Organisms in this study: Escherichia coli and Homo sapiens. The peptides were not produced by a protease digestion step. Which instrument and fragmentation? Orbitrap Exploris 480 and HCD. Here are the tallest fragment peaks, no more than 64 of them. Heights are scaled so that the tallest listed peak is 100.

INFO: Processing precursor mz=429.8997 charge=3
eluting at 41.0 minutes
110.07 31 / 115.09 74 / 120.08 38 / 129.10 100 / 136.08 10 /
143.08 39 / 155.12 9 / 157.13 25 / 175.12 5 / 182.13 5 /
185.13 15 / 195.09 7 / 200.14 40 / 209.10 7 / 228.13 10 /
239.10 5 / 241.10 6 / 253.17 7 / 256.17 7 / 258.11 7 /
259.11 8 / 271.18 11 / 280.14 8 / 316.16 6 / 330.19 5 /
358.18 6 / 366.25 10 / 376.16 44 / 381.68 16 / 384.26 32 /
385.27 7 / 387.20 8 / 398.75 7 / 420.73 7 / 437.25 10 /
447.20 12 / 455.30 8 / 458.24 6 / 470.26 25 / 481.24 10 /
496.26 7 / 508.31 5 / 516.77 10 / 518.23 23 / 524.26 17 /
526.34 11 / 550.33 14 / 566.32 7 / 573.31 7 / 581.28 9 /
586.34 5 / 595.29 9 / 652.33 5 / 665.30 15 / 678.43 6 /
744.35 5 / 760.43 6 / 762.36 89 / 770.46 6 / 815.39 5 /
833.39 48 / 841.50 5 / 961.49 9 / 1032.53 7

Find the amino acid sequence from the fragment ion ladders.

The precursor m/z of 429.8997 at charge 3+ translates to a neutral mass of 1286.677 Da.

From the C-terminus, the y series, with water plus one proton (19.018) as its origin:
y2 239.10: +220.08 = perhaps G + Y (order unknown)
y3 376.16: +137.06 = H
y4 447.20: +71.04 = A
y5 518.23: +71.03 = A
y6 665.30: +147.07 = F
y7 762.36: +97.06 = P
y8 833.39: +71.03 = A
y9 961.49: +128.10 = K
y10 1032.53: +71.04 = A
Interval from the last y ion to the full peptide (MH+): 255.15 = perhaps R + V (order unknown)

The b series goes from the N-terminus, and its starting value is a proton (1.007):
b2 143.08: +142.07 = tentatively A + A
b3 256.17: +113.09 = L/I
b5 455.30: +199.13 = perhaps A + K (order unknown)
b6 526.34: +71.04 = A
b8 770.46: +244.12 = perhaps F + P, or L/I + M (order unknown)
b9 841.50: +71.04 = A

So far the sequence reads (142.07 Da)LAKAPFAAH(220.08 Da), with masses in place of the unread parts. Read L as L or I.

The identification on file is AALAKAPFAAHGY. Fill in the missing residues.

142.07 = AA (calculated 142.074)
220.08 = GY (calculated 220.085)
Calculated mass 1286.677 Da; observed 1286.677 Da.

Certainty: 99%
Peak annotations: 110.07 -> immonium H; 115.09 -> a2; 120.08 -> immonium F; 136.08 -> immonium Y; 143.08 -> b2; 157.13 -> internal-AL-CO; 185.13 -> internal-AL; 195.09 -> internal-HG; 200.14 -> internal-AK; 209.10 -> internal-AH; 239.10 -> y2; 256.17 -> b3; 271.18 -> internal-AKA; 280.14 -> internal-AAH; 316.16 -> internal-APF; 376.16 -> y3; 381.68 -> y7^2; 384.26 -> internal-ALAK; 387.20 -> internal-APFA; 447.20 -> y4; 455.30 -> b5; 481.24 -> y9^2; 516.77 -> y10^2; 518.23 -> y5; 524.26 -> internal-PFAAH; 526.34 -> b6; 573.31 -> y11^2; 665.30 -> y6; 762.36 -> y7; 770.46 -> b8; 833.39 -> y8; 841.50 -> b9; 961.49 -> y9; 1032.53 -> y10